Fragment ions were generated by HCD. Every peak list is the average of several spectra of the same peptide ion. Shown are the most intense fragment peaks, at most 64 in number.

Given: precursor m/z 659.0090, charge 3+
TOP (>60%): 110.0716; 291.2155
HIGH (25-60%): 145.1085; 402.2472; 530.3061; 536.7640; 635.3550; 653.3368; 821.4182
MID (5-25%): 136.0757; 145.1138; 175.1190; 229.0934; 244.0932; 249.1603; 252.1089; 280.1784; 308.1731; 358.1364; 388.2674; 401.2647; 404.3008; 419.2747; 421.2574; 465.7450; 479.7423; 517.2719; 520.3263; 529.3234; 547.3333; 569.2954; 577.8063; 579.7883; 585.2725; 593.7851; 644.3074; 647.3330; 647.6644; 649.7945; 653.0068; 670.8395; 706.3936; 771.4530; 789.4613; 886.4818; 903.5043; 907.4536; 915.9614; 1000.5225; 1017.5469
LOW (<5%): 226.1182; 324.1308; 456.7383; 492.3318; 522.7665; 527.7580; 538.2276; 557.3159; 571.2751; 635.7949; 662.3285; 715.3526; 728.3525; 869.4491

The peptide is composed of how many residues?
Residue count: 14.

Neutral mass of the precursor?
M = (m/z − 1.00728) × 3 = 1974.005 Da.

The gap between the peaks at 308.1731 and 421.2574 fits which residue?
With a residue mass of 113.0841, leucine or isoleucine (L/I) matches the gap of 113.0843.

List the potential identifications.
(itraq4)-YLVDADHNNELQQK(itraq4)
How sure: 0.99

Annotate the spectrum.
110.07,Imm-H
136.08,Imm-Y
145.11,whole tag
229.09,int NN
244.09,int NE
252.11,int HN
280.18,a1
291.22,y1
308.17,b1
324.13,int ADH
358.14,int NNE
401.26,y2-18
402.25,y2-17
419.27,y2
421.26,b2
479.74,b7(2+)
492.33,a3
520.33,b3
527.76,b8-18(2+)
529.32,y3-18
530.31,y3-17
536.76,b8(2+)
547.33,y3
569.30,y8-17(2+)
577.81,y8(2+)
585.27,b9-17(2+)
593.79,b9(2+)
635.36,b4
649.79,b10-17(2+)
653.01,precursor-18(3+)
653.34,precursor-17(3+)
662.33,y10-17(2+)
670.84,y10(2+)
706.39,b5
728.35,y11(2+)
771.45,y5-18
789.46,y5
821.42,b6
886.48,y6-17
903.50,y6
1000.52,y7-17
1017.55,y7

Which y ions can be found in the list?
y1, y2, y3, y5, y6, y7, y8, y10 and y11.